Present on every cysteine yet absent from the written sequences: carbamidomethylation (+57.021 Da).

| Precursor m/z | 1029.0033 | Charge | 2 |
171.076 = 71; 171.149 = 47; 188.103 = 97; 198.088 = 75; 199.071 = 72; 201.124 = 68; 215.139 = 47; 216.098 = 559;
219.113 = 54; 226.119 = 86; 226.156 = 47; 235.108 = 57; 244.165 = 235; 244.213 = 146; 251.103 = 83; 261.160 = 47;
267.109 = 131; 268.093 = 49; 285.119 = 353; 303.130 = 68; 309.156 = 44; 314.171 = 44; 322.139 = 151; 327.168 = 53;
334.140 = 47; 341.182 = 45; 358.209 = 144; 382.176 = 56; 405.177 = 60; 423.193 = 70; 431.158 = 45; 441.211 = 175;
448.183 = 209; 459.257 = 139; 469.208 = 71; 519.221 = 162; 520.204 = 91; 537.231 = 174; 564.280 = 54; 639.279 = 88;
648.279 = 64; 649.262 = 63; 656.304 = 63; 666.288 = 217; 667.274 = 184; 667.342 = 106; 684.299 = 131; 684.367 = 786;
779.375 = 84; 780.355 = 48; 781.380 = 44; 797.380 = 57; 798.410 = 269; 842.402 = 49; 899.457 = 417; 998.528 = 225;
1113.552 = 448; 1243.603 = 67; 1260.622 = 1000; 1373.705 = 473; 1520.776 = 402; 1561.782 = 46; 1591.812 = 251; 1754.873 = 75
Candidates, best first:
#1 NTSYAFIFDVTNPQTNPK, 99%
Molecular formula: C93H137N23O30
Error: +0.9 ppm
Matched intensity: 89%
Cleavages seen: 14 of 17
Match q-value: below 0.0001
Protein's organism: Entamoeba histolytica
Precursor neutral mass: 2055.992 Da
Stretches of unproven order: N1-T2, P13-Q14, P17-K18
Ions assigned: 188.10 = a2, 198.09 = b2-H2O, 199.07 = b2-NH3, 201.12 = int VT, 216.10 = b2, 219.11 = int AF, 226.12 = int PQ, 226.16 = y2-H2O, 235.11 = int YA, 244.17 = y2, 251.10 = int SY, 261.16 = int FI, 285.12 = b3-H2O, 303.13 = b3, 309.16 = int PQT-H2O, 322.14 = int SYA, 327.17 = int PQT, 341.18 = y3-NH3, 358.21 = y3, 382.18 = int YAF, 441.21 = int TNPQ, 448.18 = b4-H2O, 459.26 = y4, 469.21 = int SYAF, 519.22 = b5-H2O, 520.20 = b5-NH3, 537.23 = b5, 656.30 = a6, 666.29 = b6-H2O, 667.27 = b6-NH3, 667.34 = y6-NH3, 684.30 = b6, 684.37 = y6, 779.38 = b7-H2O, 780.36 = b7-NH3, 781.38 = y7-NH3, 797.38 = b7, 798.41 = y7, 899.46 = y8, 998.53 = y9, 1113.55 = y10, 1243.60 = y11-NH3, 1260.62 = y11, 1373.71 = y12, 1520.78 = y13, 1591.81 = y14, 1754.87 = y15

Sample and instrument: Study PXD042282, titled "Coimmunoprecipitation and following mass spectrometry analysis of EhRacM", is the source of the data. The sample comes from Entamoeba histolytica HM-1:IMSS. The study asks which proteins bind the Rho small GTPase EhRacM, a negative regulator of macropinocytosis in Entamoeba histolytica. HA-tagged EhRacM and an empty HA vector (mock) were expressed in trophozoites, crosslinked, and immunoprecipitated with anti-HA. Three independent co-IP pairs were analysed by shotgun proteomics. Sample conditions: strain: HM-1:IMSS; material: trophozoites; genotype: HA-EhRacM overexpression; treatment: DSP crosslinking; medium: BIS medium; extract: anti-HA co-immunoprecipitation eluate. enzyme=trypsin. The peptides were measured on Orbitrap Fusion Lumos.